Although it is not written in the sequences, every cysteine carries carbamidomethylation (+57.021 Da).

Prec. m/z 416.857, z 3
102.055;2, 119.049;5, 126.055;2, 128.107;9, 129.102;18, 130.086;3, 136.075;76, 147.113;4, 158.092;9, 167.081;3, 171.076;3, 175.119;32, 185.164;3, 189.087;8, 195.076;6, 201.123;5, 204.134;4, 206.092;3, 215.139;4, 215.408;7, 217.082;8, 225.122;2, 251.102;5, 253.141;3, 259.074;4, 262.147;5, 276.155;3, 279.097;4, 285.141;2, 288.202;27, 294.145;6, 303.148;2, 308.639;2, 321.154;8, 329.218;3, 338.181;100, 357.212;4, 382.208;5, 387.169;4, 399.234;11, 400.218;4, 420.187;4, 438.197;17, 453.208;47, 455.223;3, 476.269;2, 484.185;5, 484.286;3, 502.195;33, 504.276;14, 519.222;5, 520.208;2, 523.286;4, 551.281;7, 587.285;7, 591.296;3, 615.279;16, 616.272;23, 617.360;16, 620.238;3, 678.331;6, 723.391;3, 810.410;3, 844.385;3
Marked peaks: 102.055 = a1, 136.075 = immonium Y, 158.092 = y1-NH3, 175.119 = y1, 251.102 = internal-YD-CO, 259.074 = b2-H2O, 279.097 = internal-YD, 308.639 = y4 2+, 321.154 = y2-NH3, 338.181 = y2, 357.212 = internal-KDI, 387.169 = b3-H2O, 453.208 = y3, 502.195 = b4-H2O, 520.208 = b4, 615.279 = b5-H2O, 616.272 = y4, 844.385 = y6
Match: EM[+15.9949]KDIYDYR (0.99)
Elemental formula: C54H81N13O19S
Monoisotopic mass: 1247.5492 Da
Explained intensity: 58%
Measured neutral mass: 1247.549 Da

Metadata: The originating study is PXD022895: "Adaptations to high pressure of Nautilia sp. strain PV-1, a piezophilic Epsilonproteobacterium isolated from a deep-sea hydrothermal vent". Source species: Nautilia sp. PV-1. The study examines how hydrostatic pressure affects protein expression in a piezophilic, thermophilic, chemolithoautotrophic deep-sea vent bacterium. Cells were grown in a high-pressure continuous culture at high pressure (20 MPa) and low pressure, and in low-pressure batch culture, and compared by label-free spectral-counting proteomics with two biological and two technical replicates. Recorded for this sample: strain: PV-1; material: cells; genome: NZ_CP026530. The peptides result from digestion with trypsin. The mass spectrometer used for acquisition was Q Exactive HF.